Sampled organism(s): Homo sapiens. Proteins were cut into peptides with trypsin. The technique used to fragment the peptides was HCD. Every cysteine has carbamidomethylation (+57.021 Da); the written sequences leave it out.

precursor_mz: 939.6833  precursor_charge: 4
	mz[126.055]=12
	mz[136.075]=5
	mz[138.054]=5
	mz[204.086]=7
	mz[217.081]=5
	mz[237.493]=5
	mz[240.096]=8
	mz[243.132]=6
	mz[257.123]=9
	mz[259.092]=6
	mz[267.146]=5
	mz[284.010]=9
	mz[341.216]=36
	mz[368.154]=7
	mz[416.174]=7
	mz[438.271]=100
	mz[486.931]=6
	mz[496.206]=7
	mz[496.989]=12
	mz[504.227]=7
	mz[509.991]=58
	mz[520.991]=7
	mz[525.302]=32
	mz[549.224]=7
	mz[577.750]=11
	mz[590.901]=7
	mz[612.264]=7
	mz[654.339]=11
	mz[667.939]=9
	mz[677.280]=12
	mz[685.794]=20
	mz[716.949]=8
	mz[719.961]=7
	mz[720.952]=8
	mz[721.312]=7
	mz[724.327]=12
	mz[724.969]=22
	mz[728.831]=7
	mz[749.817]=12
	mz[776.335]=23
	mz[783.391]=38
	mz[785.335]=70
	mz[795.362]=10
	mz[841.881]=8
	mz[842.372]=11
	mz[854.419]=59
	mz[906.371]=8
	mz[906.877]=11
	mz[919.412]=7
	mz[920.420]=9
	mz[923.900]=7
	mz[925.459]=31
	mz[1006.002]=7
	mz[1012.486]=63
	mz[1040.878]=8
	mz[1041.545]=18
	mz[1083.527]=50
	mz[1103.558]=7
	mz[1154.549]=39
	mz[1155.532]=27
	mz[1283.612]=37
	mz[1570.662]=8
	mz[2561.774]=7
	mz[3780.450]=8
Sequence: SAHGELEATEESEQALYEQQQLEAASAAEESPPPK via the M+1 peak (probable, 90%)
Mods: none
Elemental formula: C158H244N42O64
Theoretical neutral mass: 3753.7130 Da
Backbone bonds with an ion: 18 of 34
Organism: Homo sapiens
Neutral mass: 3754.704 Da (M+1 peak)
Fragment annotation: 438.271 (y4), 785.335 (b15^2), 1012.486 (y10), 854.419 (y8), 1083.527 (y11), 1154.549 (y12), 783.391 (y7), 1283.612 (y13), 341.216 (y3), 525.302 (y5), 925.459 (y9), 776.335 (b15-H2O^2), 685.794 (b13^2), 749.817 (b14^2), 724.327 (b7), 654.339 (y6), 577.750 (b11^2), 795.362 (b8), 257.123 (internal-QQ), 841.881 (b16^2), 504.227 (b10-H2O^2), 612.264 (b12-H2O^2), 416.174 (internal-SEQA), 243.132 (internal-EL), 259.092 (internal-EE), 217.081 (internal-ES), 136.075 (Y immonium)